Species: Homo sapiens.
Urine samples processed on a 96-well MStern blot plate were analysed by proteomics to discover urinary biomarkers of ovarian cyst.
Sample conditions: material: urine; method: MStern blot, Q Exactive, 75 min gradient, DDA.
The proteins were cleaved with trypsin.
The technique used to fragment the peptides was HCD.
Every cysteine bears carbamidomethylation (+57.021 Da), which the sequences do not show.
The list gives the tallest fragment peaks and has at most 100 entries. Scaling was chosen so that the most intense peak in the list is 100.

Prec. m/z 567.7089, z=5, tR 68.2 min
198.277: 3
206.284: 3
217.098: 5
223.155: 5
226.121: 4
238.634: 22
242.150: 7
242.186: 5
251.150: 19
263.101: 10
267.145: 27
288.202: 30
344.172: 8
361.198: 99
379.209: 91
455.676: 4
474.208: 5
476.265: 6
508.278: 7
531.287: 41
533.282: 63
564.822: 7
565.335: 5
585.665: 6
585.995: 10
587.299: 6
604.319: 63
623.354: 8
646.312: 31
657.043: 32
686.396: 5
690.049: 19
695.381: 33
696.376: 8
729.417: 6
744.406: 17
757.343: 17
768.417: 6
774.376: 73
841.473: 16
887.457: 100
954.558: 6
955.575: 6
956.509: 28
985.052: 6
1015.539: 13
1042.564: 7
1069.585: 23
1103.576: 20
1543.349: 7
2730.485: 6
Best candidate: HIQPGAFDTLDRLLELKLQDNELR
Assignment confidence: high
PTMs: none
Monoisotopic mass: 2833.5086 Da
Precursor mass error: -0.2 ppm
Intensity explained: 82%
Measured neutral mass: 2833.508 Da
Fragment matches:
y(7)	887.457
b(3)-H2O	361.198
b(3)	379.209
y(6)	774.376
b(6)	604.319
b(5)	533.282
y(4)	531.287
y(17) 3+	695.381
y(16) 3+	657.043
y(5)	646.312
y(2)	288.202
b(5) 2+	267.145
b(4) 2+	238.634
b(2)	251.150
y(6)-NH3	757.343
y(18) 3+	744.406
y(8)	1015.539
y(14) 3+ iso1	585.995
int. FD	263.101
y(15) 3+	623.354
y(17) 2+	1042.564
y(9) 2+	564.822
y(8) 2+	508.278
int. IQ	242.150
b(6)-NH3	587.299
y(14) 3+	585.665
y(16) 2+	985.052
b(4)	476.265
a(2)	223.155
int. LK	242.186
int. QP	226.121